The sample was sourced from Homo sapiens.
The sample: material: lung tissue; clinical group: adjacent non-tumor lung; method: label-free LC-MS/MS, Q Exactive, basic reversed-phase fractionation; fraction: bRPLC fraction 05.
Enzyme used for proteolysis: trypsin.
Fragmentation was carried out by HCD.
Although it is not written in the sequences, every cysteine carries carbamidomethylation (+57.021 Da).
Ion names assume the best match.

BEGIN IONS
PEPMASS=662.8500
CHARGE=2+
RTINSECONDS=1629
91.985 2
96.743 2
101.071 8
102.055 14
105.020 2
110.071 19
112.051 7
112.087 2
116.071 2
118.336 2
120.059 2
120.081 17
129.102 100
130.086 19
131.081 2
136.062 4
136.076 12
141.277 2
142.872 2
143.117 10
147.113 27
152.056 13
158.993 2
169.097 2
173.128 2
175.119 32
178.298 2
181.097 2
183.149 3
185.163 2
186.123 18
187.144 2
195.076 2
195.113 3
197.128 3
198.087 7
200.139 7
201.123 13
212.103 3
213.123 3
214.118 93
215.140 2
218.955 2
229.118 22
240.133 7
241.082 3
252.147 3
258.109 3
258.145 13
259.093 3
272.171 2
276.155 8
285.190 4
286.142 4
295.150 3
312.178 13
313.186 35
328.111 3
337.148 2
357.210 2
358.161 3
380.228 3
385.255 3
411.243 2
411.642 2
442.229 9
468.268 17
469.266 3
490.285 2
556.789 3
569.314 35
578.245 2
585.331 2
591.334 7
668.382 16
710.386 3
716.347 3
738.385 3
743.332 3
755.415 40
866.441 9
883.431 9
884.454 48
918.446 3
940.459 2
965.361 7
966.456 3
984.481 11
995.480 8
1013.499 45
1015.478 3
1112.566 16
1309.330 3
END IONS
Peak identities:
- 102.06: imm(E)
- 110.07: imm(H)
- 112.09: imm(R-NH3)
- 175.12: y1+
- 195.11: b2-H2O+
- 213.12: b2+
- 240.13: VTG-H2O internal
- 258.15: VTG internal
- 295.15: y2-NH3+
- 312.18: y2+
- 357.21: VTGV internal
- 358.16: VEE internal
- 411.24: y3+
- 468.27: y4+
- 556.79: y10++
- 569.31: y5+
- 668.38: y6+
- 738.39: y7-NH3+
- 755.42: y7+
- 866.44: y8-H2O+
- 884.45: y8+
- 995.48: y9-H2O+
- 1013.50: b10+
- 1112.57: y10+
Sequence: (ac)-GIVEESVTGVHR
Confidence in the match: very strong, 99%
Other candidates: nothing close
Modified residues: acetylation on the N-terminus | Mass error: +5.4 ppm | Bonds covered: 9 of 11 | Observed mass: 1323.685 Da